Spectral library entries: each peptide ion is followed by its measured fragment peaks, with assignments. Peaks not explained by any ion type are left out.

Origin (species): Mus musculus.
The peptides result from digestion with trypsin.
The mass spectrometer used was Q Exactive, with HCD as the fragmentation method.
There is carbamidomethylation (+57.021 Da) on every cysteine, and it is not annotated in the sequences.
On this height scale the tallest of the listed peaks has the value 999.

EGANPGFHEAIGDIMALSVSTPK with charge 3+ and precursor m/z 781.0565
[129.1026 193] (y1-H2O)
[147.1128 241] (y1)
[186.0877 172] (internal AN)
[187.0710 182] (b2)
[201.1236 264] (internal LS)
[212.1027 151] (internal NP)
[244.1656 999] (y2)
[286.1400 157] (internal IGD)
[345.2133 265] (y3)
[354.1401 234] (b4-H2O)
[432.2465 201] (y4)
[531.3156 176] (y5)
[568.2536 252] (internal PGFHE)
[618.3467 640] (y6)
[639.2874 383] (b13-H2O^2)
[648.2812 160] (b13^2)
[731.4286 420] (y7)
[802.4671 743] (y8)
[921.3871 165] (b9-H2O)
[933.5081 585] (y9)
[992.4185 284] (b10-H2O)
[1218.6401 205] (y12)
[1277.5549 469] (b13-H2O)
[1295.5663 290] (b13)
Probability: 99%

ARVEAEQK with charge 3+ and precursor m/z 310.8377
[129.1024 999] (y1-H2O)
[130.0866 377] (y1-NH3)
[147.1128 513] (y1)
[211.1191 903] (b2-NH3)
[228.1458 620] (b2)
[257.1609 151] (y2-H2O)
[258.1445 396] (y2-NH3)
[275.1715 90] (y2)
[299.2185 161] (a3)
[327.2136 184] (b3)
[386.2027 241] (y3-H2O)
[428.2631 153] (a4)
[456.2556 236] (b4)
[475.2516 106] (y4)
Probability: 99%

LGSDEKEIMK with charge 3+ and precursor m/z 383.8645
[129.1024 999] (y1-H2O)
[130.0864 565] (y1-NH3)
[147.1128 657] (y1)
[171.1131 117] (b2)
[240.1350 177] (b3-H2O)
[258.1456 100] (b3)
[278.1528 197] (y2)
[520.2820 106] (y4)
[648.3779 86] (y5)
Probability: 99%

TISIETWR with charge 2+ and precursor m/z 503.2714
[158.0926 22] (y1-NH3)
[159.0918 66] (Imm-W)
[173.1290 109] (internal IS-CO)
[175.1193 124] (y1)
[187.1441 999] (a2)
[201.1238 62] (internal IS)
[215.1390 97] (b2)
[284.1611 27] (b3-H2O)
[288.1346 16] (internal TW)
[344.1727 67] (y2-NH3)
[361.2003 17] (y2)
[445.2177 26] (y3-NH3)
[462.2439 119] (y3)
[573.2792 16] (y4-H2O)
[591.2884 139] (y4)
[704.3760 88] (y5)
[791.4039 810] (y6)
Probability: 99%

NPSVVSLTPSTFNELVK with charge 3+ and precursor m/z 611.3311
[120.0812 662] (Imm-F)
[129.1023 380] (y1-H2O)
[130.0863 207] (y1-NH3)
[147.1125 359] (y1)
[157.0976 264] (internal PS-CO)
[159.1129 999] (internal SV-CO)
[167.0817 170] (internal PS-H2O)
[185.0916 224] (internal PS)
[187.1079 464] (internal SV)
[195.0768 145] (b2-NH3)
[201.1239 321] (internal SL)
[212.1029 210] (b2)
[244.0924 185] (internal NE)
[266.1498 168] (internal PSV-H2O)
[281.1237 373] (b3-H2O)
[284.1609 202] (internal PSV)
[380.1923 352] (b4-H2O)
[398.2030 165] (b4)
[480.2426 175] (b5-NH3)
[497.2762 177] (b5)
[566.2914 219] (b6-H2O)
[584.3043 169] (b6)
[602.3498 191] (y5)
[676.2932 171] (internal PSTFNE)
[749.4181 172] (y6)
[850.4664 355] (y7)
[937.4992 393] (y8)
[1034.5521 344] (y9)
Probability: 99%